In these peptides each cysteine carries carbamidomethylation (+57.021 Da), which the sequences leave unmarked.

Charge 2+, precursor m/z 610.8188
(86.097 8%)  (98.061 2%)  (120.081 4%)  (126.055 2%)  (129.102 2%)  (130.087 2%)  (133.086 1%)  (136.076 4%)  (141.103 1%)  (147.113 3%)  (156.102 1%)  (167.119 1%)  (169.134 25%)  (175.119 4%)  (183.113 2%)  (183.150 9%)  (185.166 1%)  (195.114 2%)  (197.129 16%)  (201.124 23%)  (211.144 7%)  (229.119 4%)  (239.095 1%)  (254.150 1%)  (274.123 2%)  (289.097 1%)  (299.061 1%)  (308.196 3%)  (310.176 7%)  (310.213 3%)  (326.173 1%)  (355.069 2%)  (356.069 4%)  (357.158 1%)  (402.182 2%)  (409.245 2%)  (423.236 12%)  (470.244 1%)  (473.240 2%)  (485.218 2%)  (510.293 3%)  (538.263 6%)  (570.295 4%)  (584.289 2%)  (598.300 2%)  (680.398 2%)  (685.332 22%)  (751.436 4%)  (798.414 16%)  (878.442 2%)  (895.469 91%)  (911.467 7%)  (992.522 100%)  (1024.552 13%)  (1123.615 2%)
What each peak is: 86.097 [imm(L/I)], 120.081 [imm(F)], 167.119 [internal-PP-CO], 175.119 [y1], 183.150 [internal-LP-CO], 195.114 [internal-PP], 201.124 [a2], 211.144 [internal-LP], 229.119 [b2], 308.196 [internal-LPP], 326.173 [b3], 423.236 [y3], 473.240 [internal-PLFD], 538.263 [y4], 570.295 [internal-PPLFD], 685.332 [y5], 878.442 [y7-NH3], 895.469 [y7], 992.522 [y8]
Leading candidate: DLPPLFDFTR
Match probability: 99%
Could also be: n/a
Elemental formula: C58H85N13O16; Calculated monoisotopic mass: 1219.6237 Da; Cleavages seen: 6 of 9; Protein: Protein kinase domain-containing protein (SMACR_04408, A0A8S8ZN98); Residues: 319-328; Measured neutral mass: 1219.623 Da

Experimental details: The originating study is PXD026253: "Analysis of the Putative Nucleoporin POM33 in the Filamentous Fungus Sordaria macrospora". The sample comes from Sordaria macrospora. The sample: material: mycelium; medium: biomalt maize medium (BMM), liquid; time: 3 days growth; extract: anti-TagRFP-T pulldown, in-gel tryptic digest. Proteolysis was carried out with trypsin. MS instrument: Q Exactive HF. The peak lists were processed by MaxQuant, which moves fragments of known charge to their 1+ m/z.